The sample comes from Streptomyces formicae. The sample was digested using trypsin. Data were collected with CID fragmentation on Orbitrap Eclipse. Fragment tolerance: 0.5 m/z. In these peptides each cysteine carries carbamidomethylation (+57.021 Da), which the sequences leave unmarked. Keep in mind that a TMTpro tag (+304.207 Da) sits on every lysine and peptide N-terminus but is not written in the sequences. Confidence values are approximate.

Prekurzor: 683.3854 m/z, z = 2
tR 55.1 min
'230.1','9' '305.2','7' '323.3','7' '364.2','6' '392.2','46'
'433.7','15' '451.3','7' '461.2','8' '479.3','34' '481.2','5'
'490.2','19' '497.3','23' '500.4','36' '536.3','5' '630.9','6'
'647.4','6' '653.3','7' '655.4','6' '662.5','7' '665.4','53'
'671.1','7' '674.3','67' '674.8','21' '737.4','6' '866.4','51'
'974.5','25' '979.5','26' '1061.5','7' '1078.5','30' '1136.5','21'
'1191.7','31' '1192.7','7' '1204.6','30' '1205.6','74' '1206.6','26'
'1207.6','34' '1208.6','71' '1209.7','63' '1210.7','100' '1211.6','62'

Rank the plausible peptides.
SGSSNELVLR
Certainty: 98%

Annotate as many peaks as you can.
364.2 -> a1; 392.2 -> b1; 500.4 -> y4; 536.3 -> b3; 674.3 -> precursor-H2O^2; 737.4 -> b5; 866.4 -> b6; 974.5 -> y9; 979.5 -> b7; 1061.5 -> b8-NH3; 1078.5 -> b8; 1191.7 -> b9; 1192.7 -> b9 isotope

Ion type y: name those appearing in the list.
y4 and y9.

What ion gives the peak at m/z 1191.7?
m/z 1191.7 = b9; the first 9 residues (SGSSNELVL), charge 1+.

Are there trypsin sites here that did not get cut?
None.